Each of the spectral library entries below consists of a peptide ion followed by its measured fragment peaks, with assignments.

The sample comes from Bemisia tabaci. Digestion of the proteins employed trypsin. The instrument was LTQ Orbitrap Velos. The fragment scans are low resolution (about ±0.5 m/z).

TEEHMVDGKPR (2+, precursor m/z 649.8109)
(267.2, 6%),
(272.2, 17%) = y2,
(398.3, 6%),
(400.5, 6%),
(457.4, 100%) = y4,
(458.4, 17%) = y4 isotope,
(461.5, 8%),
(469.3, 7%),
(470.4, 79%) = y8^2+,
(486.4, 5%),
(497.2, 17%) = b4,
(498.2, 5%) = b4 isotope,
(503.3, 4%),
(504.4, 5%),
(516.9, 11%),
(525.8, 65%),
(534.8, 68%) = y9^2+,
(552.2, 10%),
(572.1, 64%) = y5,
(573.3, 9%) = y5 isotope,
(578.2, 5%),
(585.4, 8%),
(590.0, 9%),
(592.0, 7%),
(594.2, 6%),
(595.3, 5%),
(596.2, 5%),
(597.3, 5%),
(599.4, 9%) = y10^2+,
(600.4, 17%),
(601.3, 6%),
(604.5, 8%),
(607.5, 5%),
(609.9, 11%),
(611.2, 6%),
(612.3, 5%),
(613.3, 6%),
(614.3, 7%),
(615.3, 7%),
(619.4, 6%),
(622.6, 9%),
(623.2, 9%),
(628.1, 64%) = b5,
(629.2, 10%) = b5 isotope,
(631.3, 27%),
(632.2, 52%),
(633.2, 15%),
(640.6, 79%) = prec-18^2+,
(641.3, 42%),
(671.3, 66%) = y6,
(672.3, 21%) = y6 isotope,
(727.2, 31%) = b6,
(728.3, 10%) = b6 isotope,
(802.4, 62%) = y7,
(803.3, 21%) = y7 isotope,
(842.2, 64%) = b7,
(843.2, 17%) = b7 isotope,
(867.5, 5%),
(899.3, 6%) = b8,
(939.4, 22%) = y8,
(940.4, 10%) = y8 isotope,
(1027.3, 15%) = b9,
(1028.3, 9%) = b9 isotope,
(1068.4, 11%) = y9
How sure: almost certain

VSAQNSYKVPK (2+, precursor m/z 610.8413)
(226.3, 11%) = y2-18,
(240.3, 3%) = b3-18,
(244.3, 40%) = y2,
(245.3, 3%),
(343.6, 12%),
(355.4, 2%),
(372.6, 3%),
(386.5, 3%),
(464.6, 3%),
(471.5, 6%) = y4,
(472.4, 3%) = y4 isotope,
(473.7, 11%),
(474.4, 4%),
(478.4, 2%),
(482.6, 9%) = y8^2+,
(500.4, 7%) = b5,
(509.2, 4%),
(518.0, 59%) = y9^2+,
(529.0, 2%),
(546.1, 2%),
(552.6, 10%) = y10-18^2+,
(553.3, 3%),
(557.5, 3%),
(561.5, 63%) = y10^2+,
(566.5, 6%),
(575.3, 2%),
(584.6, 3%),
(587.3, 4%) = b6,
(588.6, 2%),
(591.4, 6%),
(592.4, 10%),
(593.4, 12%),
(594.5, 2%),
(596.5, 3%),
(597.9, 4%),
(598.9, 3%),
(601.1, 16%),
(602.1, 47%) = prec-18^2+,
(602.8, 7%),
(634.4, 8%) = y5,
(703.4, 2%) = y6-18,
(721.5, 15%) = y6,
(722.5, 5%) = y6 isotope,
(732.4, 3%) = b7-18,
(733.3, 4%) = b7-17,
(750.4, 4%) = b7,
(791.4, 4%),
(818.5, 3%) = y7-17,
(835.4, 29%) = y7,
(836.5, 11%) = y7 isotope,
(861.4, 2%) = b8-17,
(878.4, 14%) = b8,
(879.4, 6%) = b8 isotope,
(946.5, 4%) = y8-17,
(959.4, 17%) = b9-18,
(960.4, 12%) = b9-18 isotope,
(961.4, 3%),
(963.4, 7%) = y8,
(964.5, 3%) = y8 isotope,
(977.4, 100%) = b9,
(978.4, 44%) = b9 isotope,
(1034.4, 8%),
(1035.4, 4%),
(1092.4, 3%)
How sure: highly likely